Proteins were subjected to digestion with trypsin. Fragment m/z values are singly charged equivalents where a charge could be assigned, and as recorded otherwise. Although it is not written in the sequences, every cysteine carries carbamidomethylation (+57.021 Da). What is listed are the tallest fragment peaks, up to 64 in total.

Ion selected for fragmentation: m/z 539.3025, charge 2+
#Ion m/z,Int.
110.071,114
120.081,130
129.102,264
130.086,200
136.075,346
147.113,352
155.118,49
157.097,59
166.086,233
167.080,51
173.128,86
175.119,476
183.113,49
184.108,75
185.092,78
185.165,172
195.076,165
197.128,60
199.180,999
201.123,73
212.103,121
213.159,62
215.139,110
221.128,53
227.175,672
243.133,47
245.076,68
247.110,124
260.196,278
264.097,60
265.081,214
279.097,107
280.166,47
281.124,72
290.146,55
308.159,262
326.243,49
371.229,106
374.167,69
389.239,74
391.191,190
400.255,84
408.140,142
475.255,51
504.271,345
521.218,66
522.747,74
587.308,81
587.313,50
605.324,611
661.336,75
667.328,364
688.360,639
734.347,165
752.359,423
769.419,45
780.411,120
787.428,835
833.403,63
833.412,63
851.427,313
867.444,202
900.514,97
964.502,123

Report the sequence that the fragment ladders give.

Neutral precursor mass: 1076.590 Da, from m/z 539.3025 at charge 2+.

y ions read from the C-terminal end; the starting point is water plus a proton (19.018):
y1 175.119: +156.101 = R
y2 290.146: +115.027 = D
y3 391.191: +101.045 = T
y5 605.324: +214.133 = a gap consistent with L/I + T
y6 752.359: +147.035 = M(+15.99)
y7 851.427: +99.068 = V
y8 964.502: +113.075 = L/I
Final y -> MH+: 113.10 = L/I

b ions: N-terminus first, starting mass one proton (1.007):
b2 227.175: +226.168 = a gap consistent with L/I + L/I
b3 326.243: +99.068 = V

So far the sequence reads LLVM[Oxidation]<214.133>TDR, with masses in place of the unread parts. L stands for leucine or isoleucine, which have the same mass.

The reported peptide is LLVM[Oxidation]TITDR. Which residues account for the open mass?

TI weighs 214.132, for the gap of 214.133.
Its calculated mass is 1076.590 Da, and the precursor gives 1076.590.

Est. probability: 99%
Peaks accounted for: 175.12 (y1), 199.18 (a2), 227.18 (b2), 290.15 (y2), 326.24 (b3), 374.17 (y3-NH3), 391.19 (y3), 587.31 (y5-H2O), 605.32 (y5), 688.36 (y6-CH4SO), 734.35 (y6-H2O), 752.36 (y6), 787.43 (y7-CH4SO), 833.41 (y7-H2O), 851.43 (y7), 900.51 (y8-CH4SO), 964.50 (y8)